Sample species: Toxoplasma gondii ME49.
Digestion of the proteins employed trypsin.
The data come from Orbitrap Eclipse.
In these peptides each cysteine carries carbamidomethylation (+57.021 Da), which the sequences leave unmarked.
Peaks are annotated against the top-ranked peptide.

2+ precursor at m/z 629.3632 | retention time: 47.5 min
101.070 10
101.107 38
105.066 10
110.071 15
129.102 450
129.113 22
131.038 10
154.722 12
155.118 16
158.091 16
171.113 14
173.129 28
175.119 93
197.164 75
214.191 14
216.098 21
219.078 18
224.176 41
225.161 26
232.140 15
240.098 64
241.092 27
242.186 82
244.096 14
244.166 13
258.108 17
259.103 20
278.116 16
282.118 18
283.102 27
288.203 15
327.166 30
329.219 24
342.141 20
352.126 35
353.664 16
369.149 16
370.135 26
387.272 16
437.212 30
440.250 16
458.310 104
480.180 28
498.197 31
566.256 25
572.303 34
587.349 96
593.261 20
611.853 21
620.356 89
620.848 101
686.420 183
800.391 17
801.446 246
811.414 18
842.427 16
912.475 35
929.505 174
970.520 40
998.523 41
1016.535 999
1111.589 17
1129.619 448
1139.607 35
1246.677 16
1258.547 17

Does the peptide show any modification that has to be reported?
No, there is none to report.

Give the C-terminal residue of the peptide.
R = arginine.

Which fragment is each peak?
101.070,imm(Q)
101.107,a1
129.113,imm(R)
158.091,y1-NH3
171.113,int(AV)
175.119,y1
214.191,a2
216.098,int(SQ)
224.176,b2-H2O
225.161,b2-NH3
242.186,b2
288.203,y2
329.219,b3
387.272,y3
440.250,b4-NH3
458.310,y4
572.303,b5
587.349,y5
620.356,prec-H2O^2
620.848,prec-NH3^2
686.420,y6
801.446,y7
912.475,y8-NH3
929.505,y8
970.520,b9
998.523,y9-H2O
1016.535,y9
1129.619,y10

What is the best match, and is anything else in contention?
KLSQDVEAVLR, 99%

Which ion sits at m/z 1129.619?
The peak at m/z 1129.619 is y10: the last 10 residues (LSQDVEAVLR), charge 1+.

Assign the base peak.
mz=1016.535; ion=y9; description=the last 9 residues (SQDVEAVLR), charge 1+